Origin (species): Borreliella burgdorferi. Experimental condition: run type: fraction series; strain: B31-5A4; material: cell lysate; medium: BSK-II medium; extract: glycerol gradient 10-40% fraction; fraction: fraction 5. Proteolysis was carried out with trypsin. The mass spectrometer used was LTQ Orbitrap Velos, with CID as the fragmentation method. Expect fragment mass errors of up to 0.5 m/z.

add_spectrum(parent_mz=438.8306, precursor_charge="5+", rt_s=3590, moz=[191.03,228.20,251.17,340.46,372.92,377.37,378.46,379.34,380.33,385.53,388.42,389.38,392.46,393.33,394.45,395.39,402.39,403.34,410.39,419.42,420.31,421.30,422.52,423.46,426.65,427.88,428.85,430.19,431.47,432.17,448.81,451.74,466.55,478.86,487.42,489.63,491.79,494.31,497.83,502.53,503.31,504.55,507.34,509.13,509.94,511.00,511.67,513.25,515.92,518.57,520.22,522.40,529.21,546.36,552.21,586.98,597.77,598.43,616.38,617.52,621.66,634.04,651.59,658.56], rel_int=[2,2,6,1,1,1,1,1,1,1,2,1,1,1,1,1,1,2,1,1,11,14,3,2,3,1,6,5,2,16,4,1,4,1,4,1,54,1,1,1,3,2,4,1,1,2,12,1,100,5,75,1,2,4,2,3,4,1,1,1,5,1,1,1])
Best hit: LNTAHQSHEDTIKVIDNVR - 99%
Modified residues: none
Error: -1.0 ppm
Share of listed intensity explained: 20%
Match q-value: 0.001
Observed mass: 2189.117 Da
Ions assigned: 503.31 is y4 | 586.98 is y10++ | 520.22 is b5-NH3 or y9-H2O++